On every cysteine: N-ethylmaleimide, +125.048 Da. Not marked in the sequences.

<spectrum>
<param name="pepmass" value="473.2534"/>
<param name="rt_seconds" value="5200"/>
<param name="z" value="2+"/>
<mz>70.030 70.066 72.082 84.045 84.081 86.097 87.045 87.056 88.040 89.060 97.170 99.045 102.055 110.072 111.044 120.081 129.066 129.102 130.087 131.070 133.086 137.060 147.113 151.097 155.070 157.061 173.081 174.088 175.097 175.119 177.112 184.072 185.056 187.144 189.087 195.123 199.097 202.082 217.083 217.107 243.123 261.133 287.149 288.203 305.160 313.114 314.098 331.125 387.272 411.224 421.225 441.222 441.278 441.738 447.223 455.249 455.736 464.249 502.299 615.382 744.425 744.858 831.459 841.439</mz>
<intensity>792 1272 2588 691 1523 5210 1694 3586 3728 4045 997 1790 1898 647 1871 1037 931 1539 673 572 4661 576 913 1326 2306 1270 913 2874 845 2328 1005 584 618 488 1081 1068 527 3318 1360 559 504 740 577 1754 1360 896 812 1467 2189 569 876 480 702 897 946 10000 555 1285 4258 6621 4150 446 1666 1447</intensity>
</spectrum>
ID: NSELDVIR [confident]
Molecular formula: C39H68N12O15; Mass error: -0.5 ppm; Matched intensity: 50%; Bonds covered: 7 of 7; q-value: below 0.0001; Order not shown by the fragments: none
Fragment assignments: 175.119 y_1 | 288.203 y_2 | 387.272 y_3 | 502.299 y_4 | 615.382 y_5 | 744.425 y_6 | 831.459 y_7 | 202.082 b_2 | 331.125 b_3 | 184.072 b_2-H2O | 185.056 b_2-NH3 | 313.114 b_3-H2O | 314.098 b_3-NH3 | 87.056 a_1 | 174.088 a_2 | 464.249 precursor-H2O 2+ | 189.087 int(SE-CO) | 217.083 int(SE) | 72.082 immonium V | 84.045 immonium E-H2O | 86.097 immonium L/I | 88.040 immonium D | 102.055 immonium E

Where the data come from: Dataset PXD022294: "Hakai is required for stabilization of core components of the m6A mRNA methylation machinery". Sample organism: Drosophila melanogaster. Recorded for this sample: strain: S2R+; material: cells; genotype: control knockdown (lacZ dsRNA). Peptides were produced with trypsin as the protease. The measurements used Q Exactive Plus as the mass spectrometer and HCD for fragmentation.